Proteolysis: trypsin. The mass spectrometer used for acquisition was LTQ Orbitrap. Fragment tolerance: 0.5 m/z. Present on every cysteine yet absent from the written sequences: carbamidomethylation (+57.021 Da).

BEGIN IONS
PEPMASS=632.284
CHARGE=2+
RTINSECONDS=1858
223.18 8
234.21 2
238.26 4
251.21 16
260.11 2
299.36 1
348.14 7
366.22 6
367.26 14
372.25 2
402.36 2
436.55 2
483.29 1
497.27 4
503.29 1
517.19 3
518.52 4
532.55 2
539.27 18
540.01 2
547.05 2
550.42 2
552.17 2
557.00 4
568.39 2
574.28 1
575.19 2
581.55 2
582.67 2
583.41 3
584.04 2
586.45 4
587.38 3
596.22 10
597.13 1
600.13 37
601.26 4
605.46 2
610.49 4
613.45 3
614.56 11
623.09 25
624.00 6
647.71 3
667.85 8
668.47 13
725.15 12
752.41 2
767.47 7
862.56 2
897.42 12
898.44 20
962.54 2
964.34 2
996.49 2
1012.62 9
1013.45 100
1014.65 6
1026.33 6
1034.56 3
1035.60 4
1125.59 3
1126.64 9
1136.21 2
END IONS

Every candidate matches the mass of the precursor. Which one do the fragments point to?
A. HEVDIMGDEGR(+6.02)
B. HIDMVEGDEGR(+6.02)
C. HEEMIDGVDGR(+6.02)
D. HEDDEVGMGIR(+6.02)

B - HIDMVEGDEGR(+6.02).

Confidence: 0.90
Peak annotations:
  223.18 a2+
  238.26 y2+
  251.21 b2+
  348.14 b3-H2O+
  366.22 b3+
  367.26 y3+
  497.27 b4+
  539.27 y5+
  568.39 a5+
  596.22 b5+
  597.13 b5+ iso1
  623.09 precursor-H2O++
  668.47 y6+
  725.15 b6+
  767.47 y7+
  897.42 b8+
  898.44 y8+
  996.49 y9-NH3+
  1013.45 y9+
  1026.33 b9+
  1126.64 y10+